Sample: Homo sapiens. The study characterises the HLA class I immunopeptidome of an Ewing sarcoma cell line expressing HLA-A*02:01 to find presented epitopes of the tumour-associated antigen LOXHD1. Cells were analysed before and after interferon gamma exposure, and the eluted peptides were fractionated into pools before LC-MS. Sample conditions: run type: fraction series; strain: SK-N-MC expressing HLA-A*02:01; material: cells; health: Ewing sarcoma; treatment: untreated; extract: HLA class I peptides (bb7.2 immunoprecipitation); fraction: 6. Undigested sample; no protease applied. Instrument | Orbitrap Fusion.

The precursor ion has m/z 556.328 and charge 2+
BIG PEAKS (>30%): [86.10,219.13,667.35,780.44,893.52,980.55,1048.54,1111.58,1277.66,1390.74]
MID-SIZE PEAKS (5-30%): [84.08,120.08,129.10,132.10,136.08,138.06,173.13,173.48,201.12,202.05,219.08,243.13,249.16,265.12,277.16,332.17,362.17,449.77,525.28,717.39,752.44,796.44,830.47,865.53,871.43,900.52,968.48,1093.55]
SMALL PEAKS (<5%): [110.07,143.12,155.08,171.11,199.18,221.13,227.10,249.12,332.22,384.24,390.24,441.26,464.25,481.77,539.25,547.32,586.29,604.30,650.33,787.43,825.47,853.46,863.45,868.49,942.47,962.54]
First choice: RVQGPELISL
Match confidence: 99%
Modified residues: none
Monoisotopic mass: 1110.6397 Da
Explained intensity: 43%
Backbone bonds with an ion: 6 of 9
Neutral mass: 1110.641 Da
Residues the ladder does not order: R1-Q3, P5-E6
Peak assignments:
- 893.52: b8
- 780.44: b7
- 86.10: immonium L/I
- 667.35: b6
- 980.55: b9
- 219.13: y2
- 865.53: a8
- 132.10: y1
- 752.44: a7
- 201.12: y2-H2O
- 441.26: b4
- 384.24: b3
- 481.77: b9-H2O^2
- 962.54: b9-H2O
- 547.32: precursor-H2O^2
- 332.22: y3
- 650.33: b6-NH3